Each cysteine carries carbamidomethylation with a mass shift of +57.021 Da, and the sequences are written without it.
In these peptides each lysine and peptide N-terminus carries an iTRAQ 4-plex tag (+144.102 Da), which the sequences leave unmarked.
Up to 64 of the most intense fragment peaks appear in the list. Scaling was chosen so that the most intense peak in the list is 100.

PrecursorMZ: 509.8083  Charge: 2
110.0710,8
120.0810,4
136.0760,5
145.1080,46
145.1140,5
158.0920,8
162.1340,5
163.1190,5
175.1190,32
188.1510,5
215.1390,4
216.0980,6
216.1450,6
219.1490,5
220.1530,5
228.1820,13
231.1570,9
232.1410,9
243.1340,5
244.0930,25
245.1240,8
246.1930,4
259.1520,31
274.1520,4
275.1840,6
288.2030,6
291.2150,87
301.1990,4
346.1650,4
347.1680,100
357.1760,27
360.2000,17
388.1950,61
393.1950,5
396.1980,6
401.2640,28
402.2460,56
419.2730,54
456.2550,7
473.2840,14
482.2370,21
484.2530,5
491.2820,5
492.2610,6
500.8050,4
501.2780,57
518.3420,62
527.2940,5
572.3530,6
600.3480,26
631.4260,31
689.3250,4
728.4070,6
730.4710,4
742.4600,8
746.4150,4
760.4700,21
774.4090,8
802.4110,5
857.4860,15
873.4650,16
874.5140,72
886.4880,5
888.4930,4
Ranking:
* DQLGGLK, probability 70%
* none of these, probability 30%
Fragment matches:
* 145.1080 = intact tag
* 232.1410 = a1+
* 291.2150 = y1+
* 360.2000 = a2+
* 388.1950 = b2+
* 473.2840 = a3+
* 484.2530 = b3-NH3+
* 500.8050 = precursor-H2O++
* 501.2780 = b3+
* 518.3420 = y4+
* 631.4260 = y5+
* 728.4070 = b6+
* 742.4600 = y6-NH3+

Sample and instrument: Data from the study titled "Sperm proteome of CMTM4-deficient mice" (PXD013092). Species: Mus musculus. Experimental condition: material: sperm; itraq mix: Cmtm4 knockout and wild type. Proteins were subjected to digestion with trypsin. Instrument of acquisition: Q Exactive.